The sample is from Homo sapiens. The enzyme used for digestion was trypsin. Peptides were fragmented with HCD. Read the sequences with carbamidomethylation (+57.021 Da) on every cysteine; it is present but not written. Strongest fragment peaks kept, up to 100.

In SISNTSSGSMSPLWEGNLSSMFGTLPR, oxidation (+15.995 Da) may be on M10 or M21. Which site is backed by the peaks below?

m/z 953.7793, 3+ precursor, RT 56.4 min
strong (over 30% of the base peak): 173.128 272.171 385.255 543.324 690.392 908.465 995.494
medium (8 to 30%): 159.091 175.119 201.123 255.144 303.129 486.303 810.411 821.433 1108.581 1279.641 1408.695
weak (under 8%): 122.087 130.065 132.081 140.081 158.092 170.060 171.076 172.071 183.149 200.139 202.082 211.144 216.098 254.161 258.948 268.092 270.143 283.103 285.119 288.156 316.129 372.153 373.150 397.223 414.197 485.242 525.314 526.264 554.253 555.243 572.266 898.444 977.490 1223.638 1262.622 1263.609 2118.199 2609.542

For y8 at 908.465, y9 at 995.494 and y12 at 1279.641, M10 gives a match and placement on M21 gives none. The site is M10: SISNTSSGSM(+15.99)SPLWEGNLSSMFGTLPR.

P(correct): 0.99
Peaks accounted for: 158.092: y1-NH3, 159.091: imm. W, 172.071: internal-GN, 173.128: a2, 175.119: y1, 183.149: internal-PL-CO, 201.123: b2, 202.082: internal-SN, 211.144: internal-PL, 216.098: internal-NT, 254.161: y2-H2O, 255.144: y2-NH3, 270.143: b3-H2O, 272.171: y2, 285.119: internal-SNT-H2O, 288.156: b3, 303.129: internal-SNT, 316.129: internal-WE, 373.150: internal-WEG, 385.255: y3, 397.223: internal-PLW, 414.197: internal-EGNL, 486.303: y4, 525.314: y5-H2O, 526.264: internal-PLWE, 543.324: y5, 572.266: b6-H2O, 690.392: y6, 821.433: y7, 908.465: y8, 977.490: y9-H2O, 995.494: y9, 1108.581: y10, 1262.622: y12-NH3, 1279.641: y12, 1408.695: y13